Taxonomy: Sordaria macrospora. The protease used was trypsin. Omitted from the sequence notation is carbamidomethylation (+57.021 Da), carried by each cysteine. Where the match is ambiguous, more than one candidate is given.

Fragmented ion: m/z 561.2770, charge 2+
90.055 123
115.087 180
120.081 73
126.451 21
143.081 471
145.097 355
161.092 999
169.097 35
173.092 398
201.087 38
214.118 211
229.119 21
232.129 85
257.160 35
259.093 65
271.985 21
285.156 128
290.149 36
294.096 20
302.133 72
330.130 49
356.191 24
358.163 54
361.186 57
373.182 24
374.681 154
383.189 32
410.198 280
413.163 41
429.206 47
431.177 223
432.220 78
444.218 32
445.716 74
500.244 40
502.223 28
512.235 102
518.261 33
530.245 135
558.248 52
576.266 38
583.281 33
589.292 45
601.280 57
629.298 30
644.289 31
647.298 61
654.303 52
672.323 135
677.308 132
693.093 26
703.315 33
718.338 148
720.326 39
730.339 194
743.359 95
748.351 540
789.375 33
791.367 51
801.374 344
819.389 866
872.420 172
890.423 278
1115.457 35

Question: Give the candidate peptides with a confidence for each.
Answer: TAEEVFAAAAAA - 99%

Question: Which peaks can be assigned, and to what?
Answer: {"y1": 90.055, "Imm-F": 120.081, "y2-H2O": 143.081, "a2": 145.097, "y2": 161.092, "b2": 173.092, "int(AE)": 201.087, "y3-H2O": 214.118, "int(EV)": 229.119, "y3": 232.129, "int(EE)": 259.093, "y4-H2O": 285.156, "int(FAA)": 290.149, "b3": 302.133, "int(AEE)": 330.130, "int(EEV)": 358.163, "int(FAAA)": 361.186, "b4-H2O": 413.163, "b4": 431.177, "b5-H2O": 512.235, "b5": 530.245, "b6": 677.308, "b7-H2O": 730.339, "b7": 748.351, "b8-H2O": 801.374, "b8": 819.389, "b9-H2O": 872.420, "b9": 890.423}

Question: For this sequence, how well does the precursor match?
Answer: We calculate m/z 561.2773, so the error is -0.5 ppm.

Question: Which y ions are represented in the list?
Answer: y1, y2 and y3.

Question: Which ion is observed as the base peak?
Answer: m/z 161.092, ion y2, the last 2 residues (AA), charge 1+.

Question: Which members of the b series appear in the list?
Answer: b2, b3, b4, b5, b6, b7, b8 and b9.